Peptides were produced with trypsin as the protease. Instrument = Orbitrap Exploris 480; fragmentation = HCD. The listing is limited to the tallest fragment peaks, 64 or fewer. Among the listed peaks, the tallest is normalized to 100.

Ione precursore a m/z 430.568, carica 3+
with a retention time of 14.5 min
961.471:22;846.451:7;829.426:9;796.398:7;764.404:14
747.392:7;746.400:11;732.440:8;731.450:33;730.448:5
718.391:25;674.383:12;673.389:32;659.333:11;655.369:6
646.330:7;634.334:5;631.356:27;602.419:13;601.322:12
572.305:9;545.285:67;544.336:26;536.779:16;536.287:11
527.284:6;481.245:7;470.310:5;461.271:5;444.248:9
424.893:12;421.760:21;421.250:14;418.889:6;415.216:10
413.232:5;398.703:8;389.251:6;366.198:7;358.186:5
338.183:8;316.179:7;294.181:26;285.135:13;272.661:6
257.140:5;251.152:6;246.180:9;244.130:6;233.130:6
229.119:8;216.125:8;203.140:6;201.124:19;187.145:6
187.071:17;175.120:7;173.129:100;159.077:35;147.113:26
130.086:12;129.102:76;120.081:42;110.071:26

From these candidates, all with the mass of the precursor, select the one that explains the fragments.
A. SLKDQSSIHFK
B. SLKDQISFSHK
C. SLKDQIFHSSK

Candidate A. Matches among the b and y ions: 15 for A, 9 for B and 9 for C.

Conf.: 99%
Ion assignments: 110.071 is H immonium | 120.081 is F immonium | 129.102 is y1-H2O | 130.086 is y1-NH3 | 147.113 is y1 | 173.129 is a2 | 201.124 is b2 | 216.125 is y3++ | 244.130 is internal KD | 251.152 is internal IH | 257.140 is internal HF-CO | 272.661 is y4++ | 285.135 is internal HF | 294.181 is y2 | 316.179 is y5++ | 338.183 is internal SIH | 413.232 is y3-H2O | 415.216 is y7-NH3++ | 424.893 is precursor-NH3+++ | 444.248 is b4 | 481.245 is y8++ | 536.287 is y9-H2O++ | 536.779 is y9-NH3++ | 545.285 is y9++ | 572.305 is b5 | 631.356 is y5 | 659.333 is b6 | 718.391 is y6 | 829.426 is y7-NH3 | 846.451 is y7 | 961.471 is y8